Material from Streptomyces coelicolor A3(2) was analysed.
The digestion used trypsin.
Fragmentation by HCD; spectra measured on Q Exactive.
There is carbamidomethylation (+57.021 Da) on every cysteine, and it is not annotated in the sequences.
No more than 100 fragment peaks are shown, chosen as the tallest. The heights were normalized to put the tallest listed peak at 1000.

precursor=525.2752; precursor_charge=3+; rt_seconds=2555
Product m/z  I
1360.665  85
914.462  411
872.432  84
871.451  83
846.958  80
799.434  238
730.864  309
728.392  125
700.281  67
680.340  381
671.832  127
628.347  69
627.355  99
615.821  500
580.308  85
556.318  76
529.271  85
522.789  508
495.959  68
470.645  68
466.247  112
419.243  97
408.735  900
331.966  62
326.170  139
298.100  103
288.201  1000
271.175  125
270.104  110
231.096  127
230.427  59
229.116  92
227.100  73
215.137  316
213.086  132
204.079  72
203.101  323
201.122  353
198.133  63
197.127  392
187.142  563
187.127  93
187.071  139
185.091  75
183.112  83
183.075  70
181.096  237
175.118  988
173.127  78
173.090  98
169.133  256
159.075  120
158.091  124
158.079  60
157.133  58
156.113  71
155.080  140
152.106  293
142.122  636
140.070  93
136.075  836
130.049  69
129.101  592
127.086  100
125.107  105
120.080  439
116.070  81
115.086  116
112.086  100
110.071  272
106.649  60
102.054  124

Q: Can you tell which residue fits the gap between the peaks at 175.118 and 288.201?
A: The observed gap, 113.083, agrees with the residue mass of leucine or isoleucine (L/I), 113.084.

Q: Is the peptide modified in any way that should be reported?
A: No reportable modification.

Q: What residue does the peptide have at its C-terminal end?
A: R, that is, arginine.

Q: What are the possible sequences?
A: LTEADIDATAREIR (near certain, 99%)

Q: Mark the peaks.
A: 102.05: imm(E) | 112.09: imm(R-NH3) | 155.08: internal AT-H2O | 158.09: y1-NH3 | 159.08: internal AD-CO | 173.09: internal AT | 175.12: y1 | 187.07: internal AD | 187.14: a2 | 197.13: b2-H2O | 201.12: internal DI-CO | 203.10: internal TE-CO | 213.09: internal TE-H2O | 215.14: b2 | 229.12: internal DI | 231.10: internal TE | 271.18: y2-NH3 | 288.20: y2 | 326.17: b3-H2O | 408.74: y7++ | 466.25: y8++ | 522.79: y9++ | 556.32: y4-NH3 | 580.31: y10++ | 615.82: y11++ | 627.36: y5-NH3 | 671.83: y12-NH3++ | 680.34: y12++ | 730.86: y13++ | 799.43: y7-NH3 | 914.46: y8-NH3

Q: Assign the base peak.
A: Ion y2 is the peak at m/z 288.201: the last 2 residues (IR), charge 1+.